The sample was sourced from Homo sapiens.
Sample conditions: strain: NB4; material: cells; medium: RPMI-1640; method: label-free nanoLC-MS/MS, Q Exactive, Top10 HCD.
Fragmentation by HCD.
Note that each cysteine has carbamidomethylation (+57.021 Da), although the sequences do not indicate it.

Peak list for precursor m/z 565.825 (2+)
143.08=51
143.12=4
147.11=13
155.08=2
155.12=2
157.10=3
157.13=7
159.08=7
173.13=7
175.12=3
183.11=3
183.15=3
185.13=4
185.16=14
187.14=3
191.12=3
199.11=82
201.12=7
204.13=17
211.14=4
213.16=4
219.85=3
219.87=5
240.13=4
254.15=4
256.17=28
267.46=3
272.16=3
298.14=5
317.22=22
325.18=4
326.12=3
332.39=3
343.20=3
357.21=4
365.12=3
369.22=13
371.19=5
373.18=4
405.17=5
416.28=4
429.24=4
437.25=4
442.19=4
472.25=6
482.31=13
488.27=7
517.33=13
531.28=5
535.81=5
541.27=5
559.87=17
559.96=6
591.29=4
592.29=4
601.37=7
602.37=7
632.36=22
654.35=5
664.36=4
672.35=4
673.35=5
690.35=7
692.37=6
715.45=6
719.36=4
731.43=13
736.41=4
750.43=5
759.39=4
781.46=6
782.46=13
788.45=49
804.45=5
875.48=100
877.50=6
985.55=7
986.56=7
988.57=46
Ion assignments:
147.11 → y1 +K
204.13 → y2 +G
317.22 → y3 +L
416.28 → y4 +V
517.33 → y5 +T
632.36 → y6 +D
731.43 → y7 +V
788.45 → y8 +G
875.48 → y9 +S
988.57 → y10 +L
143.08 → b1 +[Carbamyl]-V
256.17 → b2 +L
343.20 → b3 +S
357.21 → y7-H2O++
429.24 → y9-H2O++
325.18 → b3-H2O
157.10 → GV internal
173.13 → LS-CO internal
183.11 → LS-H2O internal
185.16 → VL-CO internal
201.12 → LS internal
213.16 → VL internal
Candidate sequences:
1. [Carbamyl]-VLSGVDTVLGK | 99%
PTMs: carbamylation on the N-terminus
Monoisotopic mass: 1129.6343 Da
Explained intensity: 53%
Species: Homo sapiens
Measured neutral mass: 1129.635 Da
Stretches of unproven order: none